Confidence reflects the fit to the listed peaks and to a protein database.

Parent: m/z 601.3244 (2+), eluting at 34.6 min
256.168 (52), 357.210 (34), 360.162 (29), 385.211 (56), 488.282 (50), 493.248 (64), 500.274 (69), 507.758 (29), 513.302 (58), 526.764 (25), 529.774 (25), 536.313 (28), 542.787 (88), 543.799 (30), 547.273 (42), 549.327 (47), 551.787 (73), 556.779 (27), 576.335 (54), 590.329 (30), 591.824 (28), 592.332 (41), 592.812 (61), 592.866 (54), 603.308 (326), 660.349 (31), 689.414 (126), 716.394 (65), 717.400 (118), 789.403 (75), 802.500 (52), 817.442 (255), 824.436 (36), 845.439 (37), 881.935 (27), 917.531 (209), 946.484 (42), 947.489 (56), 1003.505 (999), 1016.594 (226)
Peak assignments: 1003.505 (y9) | 603.308 (y5) | 817.442 (y7) | 542.787 (y10-H2O^2) | 551.787 (y10^2) | 716.394 (y6) | 493.248 (y9-H2O^2) | 592.812 (prec-NH3^2) | 385.211 (b4) | 256.168 (b3) | 488.282 (y4) | 946.484 (y8) | 357.210 (a4)
Candidate: VVGETLDEAIR [99%]
Modifications: none
Chemical formula: C51H88N14O19
Calculated mass: 1200.6350 Da
Error: -0.6 ppm
Bonds covered: 7 of 10
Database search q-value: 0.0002
Taxon: Bos taurus
Observed mass: 1200.634 Da

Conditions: The sample under study is from Bos taurus. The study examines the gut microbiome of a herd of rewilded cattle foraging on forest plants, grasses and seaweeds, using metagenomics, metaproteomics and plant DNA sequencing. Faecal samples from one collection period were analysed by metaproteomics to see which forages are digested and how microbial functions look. Experimental condition: material: feces; setting: rewilded free-ranging herd, forest and coastal foraging; extract: microbial cell protein, in-gel tryptic digest. Proteins were cut into peptides with trypsin. MS used: timsTOF Pro.